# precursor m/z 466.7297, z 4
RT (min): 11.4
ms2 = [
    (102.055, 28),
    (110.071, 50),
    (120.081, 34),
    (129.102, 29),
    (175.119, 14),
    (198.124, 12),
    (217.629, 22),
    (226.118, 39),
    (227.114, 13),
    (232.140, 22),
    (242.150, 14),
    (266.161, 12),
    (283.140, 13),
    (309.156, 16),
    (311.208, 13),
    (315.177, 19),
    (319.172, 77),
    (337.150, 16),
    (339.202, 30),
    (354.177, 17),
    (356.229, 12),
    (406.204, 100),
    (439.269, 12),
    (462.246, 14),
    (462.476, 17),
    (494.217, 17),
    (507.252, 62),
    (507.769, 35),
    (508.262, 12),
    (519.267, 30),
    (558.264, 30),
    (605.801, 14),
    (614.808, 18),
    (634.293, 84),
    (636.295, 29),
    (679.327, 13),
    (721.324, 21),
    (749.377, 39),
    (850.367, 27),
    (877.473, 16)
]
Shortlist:
* SRAFGDSEHKLETSSGR - firm, 99%
Modifications: none; Monoisotopic mass: 1862.8871 Da; Intensity explained: 77%; Bonds covered: 14 of 16; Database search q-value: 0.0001; Protein: Peptidyl-glycine alpha-amidating monooxygenase (PAM, P19021); Protein's organism: Homo sapiens; Measured neutral mass: 1862.890 Da; Residues whose order the peaks leave open: S1-A3
What each peak is: 175.119 y1; 232.140 y2; 319.172 y3; 406.204 y4; 507.252 y5; 636.295 y6; 749.377 y7; 877.473 y8; 507.769 y9 2+; 315.177 b3; 462.246 b4; 519.267 b5; 634.293 b6; 721.324 b7; 850.367 b8; 494.217 b9 2+; 558.264 b10 2+; 614.808 b11 2+; 679.327 b12 2+; 227.114 b2-NH3; 605.801 b11-H2O 2+; 462.476 precursor-NH3 4+; 266.161 int. HK; 102.055 imm E; 110.071 imm H; 120.081 imm F

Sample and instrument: organism=Homo sapiens. Sample details: material: right atrium biopsy; clinical group: mitral valve regurgitation; fraction: 8. Cleavage enzyme: trypsin. Instrument and fragmentation method: Q Exactive, HCD.